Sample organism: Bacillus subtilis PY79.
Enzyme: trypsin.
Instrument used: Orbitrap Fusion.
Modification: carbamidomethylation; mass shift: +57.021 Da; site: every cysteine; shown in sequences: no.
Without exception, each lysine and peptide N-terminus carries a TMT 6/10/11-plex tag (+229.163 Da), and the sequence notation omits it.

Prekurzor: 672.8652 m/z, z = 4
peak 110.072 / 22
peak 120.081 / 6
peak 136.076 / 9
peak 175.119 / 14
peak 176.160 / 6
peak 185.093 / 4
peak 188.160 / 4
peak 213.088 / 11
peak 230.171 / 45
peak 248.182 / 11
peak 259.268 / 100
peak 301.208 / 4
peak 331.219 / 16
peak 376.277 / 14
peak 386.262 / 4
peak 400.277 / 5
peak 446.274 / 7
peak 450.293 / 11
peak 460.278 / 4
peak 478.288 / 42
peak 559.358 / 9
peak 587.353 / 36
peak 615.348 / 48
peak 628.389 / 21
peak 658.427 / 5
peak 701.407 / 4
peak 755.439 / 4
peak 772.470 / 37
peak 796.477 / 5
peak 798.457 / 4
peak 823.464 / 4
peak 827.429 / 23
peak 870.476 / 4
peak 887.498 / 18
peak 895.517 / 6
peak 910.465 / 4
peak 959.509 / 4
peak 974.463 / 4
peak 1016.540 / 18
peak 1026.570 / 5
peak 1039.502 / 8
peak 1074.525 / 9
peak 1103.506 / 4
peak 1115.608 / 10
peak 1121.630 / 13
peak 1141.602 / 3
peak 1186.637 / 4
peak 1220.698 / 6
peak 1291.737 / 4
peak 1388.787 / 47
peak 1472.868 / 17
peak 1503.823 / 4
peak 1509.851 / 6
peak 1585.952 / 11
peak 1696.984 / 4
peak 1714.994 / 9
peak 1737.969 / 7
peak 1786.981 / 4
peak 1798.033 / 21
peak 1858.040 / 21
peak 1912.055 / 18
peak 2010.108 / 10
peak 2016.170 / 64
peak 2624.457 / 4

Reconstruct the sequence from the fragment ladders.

The neutral mass is 2687.432 Da for the 4+ precursor at m/z 672.8652.

y ladder (C-terminus first), start = water + proton (19.018):
y1 175.119: +156.101 = R
y? 446.274: +271.155 = unidentified residues
y? 559.358: +113.084 = L/I
y? 658.427: +99.069 = V
y? 772.470: +114.043 = N
y? 887.498: +115.028 = D
y? 1016.540: +129.042 = E
y? 1115.608: +99.068 = V
y? 1472.868: +357.260 = K(+229.16)
y? 1585.952: +113.084 = L/I
y? 1714.994: +129.042 = E
From the last y ion to the whole peptide (MH+): 973.44 = unidentified residues

b ladder, read from the N-terminal end, beginning with a proton (1.007):
b1 331.219: +330.212 = T with the terminal +229.16
b2 478.288: +147.069 = F
b3 615.348: +137.060 = H
b5 827.429: +212.081 = perhaps D + P (order unknown)
b6 974.463: +147.034 = M(+15.99)
b7 1103.506: +129.043 = E

Together the steps give TFH[gap 212.081]M[+15.9949]ELKVEDNVL[gap 271.155]R, with each open stretch written as its mass. L stands for leucine or isoleucine, which have the same mass.

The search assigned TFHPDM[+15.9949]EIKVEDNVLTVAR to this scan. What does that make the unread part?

212.081 = PD (calculated 212.080)
271.155 = TVA (calculated 271.153)
Its calculated mass is 2687.436 Da, and the precursor gives 2687.432.

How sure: 99%
Assignments: [(175.119, "y1"), (446.274, "y4"), (559.358, "y5"), (658.427, "y6"), (772.470, "y7"), (887.498, "y8"), (1016.540, "y9"), (1115.608, "y10"), (1472.868, "y11"), (1585.952, "y12"), (1714.994, "y13"), (331.219, "b1"), (478.288, "b2"), (615.348, "b3"), (827.429, "b5"), (974.463, "b6"), (1103.506, "b7"), (755.439, "y7-17"), (870.476, "y8-17"), (1696.984, "y13-18"), (1798.033, "y14-64"), (2010.108, "y16-64"), (460.278, "b2-18"), (910.465, "b6-64"), (1039.502, "b7-64"), (1509.851, "b9-64"), (1737.969, "b11-64"), (450.293, "a2"), (587.353, "a3"), (185.093, "internal PD-28"), (213.088, "internal PD"), (701.407, "internal KVED"), (959.509, "internal PDM[+15.9949]EIK"), (110.072, "Imm-H"), (120.081, "Imm-F"), (230.171, "intact tag")]